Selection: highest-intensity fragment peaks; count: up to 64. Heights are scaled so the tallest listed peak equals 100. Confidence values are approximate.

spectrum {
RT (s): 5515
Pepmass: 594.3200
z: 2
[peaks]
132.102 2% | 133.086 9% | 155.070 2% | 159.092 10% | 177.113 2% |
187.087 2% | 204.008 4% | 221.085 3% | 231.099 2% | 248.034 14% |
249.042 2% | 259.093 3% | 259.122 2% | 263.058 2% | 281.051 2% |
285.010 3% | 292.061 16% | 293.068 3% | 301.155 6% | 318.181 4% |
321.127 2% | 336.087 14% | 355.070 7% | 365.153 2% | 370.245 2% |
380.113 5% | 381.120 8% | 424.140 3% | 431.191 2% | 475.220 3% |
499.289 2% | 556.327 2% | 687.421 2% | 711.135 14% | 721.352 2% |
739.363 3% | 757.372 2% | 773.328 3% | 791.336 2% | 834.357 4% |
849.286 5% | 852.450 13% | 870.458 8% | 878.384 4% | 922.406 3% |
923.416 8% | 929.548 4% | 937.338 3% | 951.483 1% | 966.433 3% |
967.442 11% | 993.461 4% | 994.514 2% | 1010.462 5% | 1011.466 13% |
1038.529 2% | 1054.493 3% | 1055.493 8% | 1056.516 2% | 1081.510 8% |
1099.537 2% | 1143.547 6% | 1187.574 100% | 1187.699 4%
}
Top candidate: EELEKQIWL (90%)
Precursor mass error: +1.7 ppm; Species: Homo sapiens; Measured neutral mass: 1186.625 Da
Annotated peaks: y1 (132.10) | immonium W (159.09) | a2 (231.10) | b2 (259.09) | y2 (318.18) | y5 (687.42) | b6-H2O (739.36) | b6 (757.37) | b7-H2O (852.45) | b7 (870.46) | y7 (929.55) | b8-H2O (1038.53)

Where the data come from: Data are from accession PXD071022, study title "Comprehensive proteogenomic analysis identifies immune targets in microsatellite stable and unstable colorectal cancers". The biological material was derived from Homo sapiens. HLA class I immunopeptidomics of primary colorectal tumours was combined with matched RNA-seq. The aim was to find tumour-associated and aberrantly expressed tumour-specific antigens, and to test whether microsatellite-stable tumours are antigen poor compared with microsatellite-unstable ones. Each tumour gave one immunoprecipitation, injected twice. Sample details: material: primary tumor tissue (colon); clinical group: colorectal adenocarcinoma; extract: HLA class I peptides (W6/32 immunoprecipitation). These are peptides measured without any protease digest. The instrument in this experiment was Orbitrap Ascend.